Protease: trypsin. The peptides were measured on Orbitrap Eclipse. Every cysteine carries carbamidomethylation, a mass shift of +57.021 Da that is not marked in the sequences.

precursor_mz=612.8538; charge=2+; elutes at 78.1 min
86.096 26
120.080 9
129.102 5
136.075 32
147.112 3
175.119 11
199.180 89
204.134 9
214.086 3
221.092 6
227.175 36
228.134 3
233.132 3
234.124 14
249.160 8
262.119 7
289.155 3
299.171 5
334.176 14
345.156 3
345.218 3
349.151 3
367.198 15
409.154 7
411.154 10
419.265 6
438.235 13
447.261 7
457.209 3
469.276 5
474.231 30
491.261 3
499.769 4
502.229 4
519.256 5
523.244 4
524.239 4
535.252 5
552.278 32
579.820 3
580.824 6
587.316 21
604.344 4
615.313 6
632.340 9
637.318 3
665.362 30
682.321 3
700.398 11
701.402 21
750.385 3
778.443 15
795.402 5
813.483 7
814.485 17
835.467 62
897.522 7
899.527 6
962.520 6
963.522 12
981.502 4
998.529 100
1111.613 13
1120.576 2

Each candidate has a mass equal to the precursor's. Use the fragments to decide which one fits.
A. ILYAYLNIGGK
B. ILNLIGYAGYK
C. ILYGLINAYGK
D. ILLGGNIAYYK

Candidate C: ILYGLINAYGK. Totals of matched b and y ions: 7 for A, 7 for B, 13 for C and 5 for D.

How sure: secure
Assignments:
| m/z | ion |
|---|---|
| 86.10 | Imm-L/I |
| 129.10 | y1-H2O |
| 136.08 | Imm-Y |
| 147.11 | y1 |
| 199.18 | a2 |
| 204.13 | y2 |
| 221.09 | int(YG) |
| 227.18 | b2 |
| 228.13 | int(IN) |
| 299.17 | int(INA) |
| 334.18 | int(LYG) |
| 349.15 | int(NAY) |
| 367.20 | y3 |
| 419.27 | a4 |
| 438.24 | y4 |
| 447.26 | b4 |
| 499.77 | y9 2+ |
| 535.25 | y5-NH3 |
| 552.28 | y5 |
| 604.34 | prec-NH3 2+ |
| 665.36 | y6 |
| 778.44 | y7 |
| 835.47 | y8 |
| 981.50 | y9-NH3 |
| 998.53 | y9 |
| 1111.61 | y10 |
Probably mixed in: NFM[Oxidation]LLLPSDR, charge 2, m/z 611.32; its peaks: y1 175.12, b2 262.12, b3 409.15, y4 474.23, y5 587.32, y6 700.40, y7 813.48